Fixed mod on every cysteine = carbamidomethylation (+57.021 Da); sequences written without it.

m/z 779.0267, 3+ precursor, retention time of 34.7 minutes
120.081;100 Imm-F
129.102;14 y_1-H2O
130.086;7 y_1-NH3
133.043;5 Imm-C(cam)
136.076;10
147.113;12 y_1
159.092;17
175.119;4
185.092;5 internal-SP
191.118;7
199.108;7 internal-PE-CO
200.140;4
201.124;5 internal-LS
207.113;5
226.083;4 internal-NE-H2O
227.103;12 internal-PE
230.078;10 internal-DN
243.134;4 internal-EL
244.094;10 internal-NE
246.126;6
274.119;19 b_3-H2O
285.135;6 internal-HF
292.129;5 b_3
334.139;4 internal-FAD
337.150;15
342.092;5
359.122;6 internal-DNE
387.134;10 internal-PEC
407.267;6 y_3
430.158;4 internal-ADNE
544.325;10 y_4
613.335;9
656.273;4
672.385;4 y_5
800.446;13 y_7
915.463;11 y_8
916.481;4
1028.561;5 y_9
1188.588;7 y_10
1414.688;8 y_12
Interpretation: GSFADNELSPECLDGAQHFLK
Estimated probability: 99%
Chemical formula: C101H151N27O35S
Calculated monoisotopic mass: 2334.0587 Da
Error: -0.2 ppm
Cleavages seen: 10 of 20
Protein match: Protein arginine N-methyltransferase 5 (PRMT5, O14744)
Protein's organism: Homo sapiens
Observed mass: 2334.058 Da
Peptide ends: one end was not made by the enzyme
Residues the ladder does not order: G1-F3, A4-S9, P10-E11, G15-A16, F19-L20

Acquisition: Biological source: Homo sapiens. Conditions of this sample: strain: MDA-MB-468; material: cell lysate; extract: anti-Flag immunopurification, on-bead digest. The protein sample was treated with trypsin for digestion. Data were collected with HCD fragmentation on Q Exactive Plus.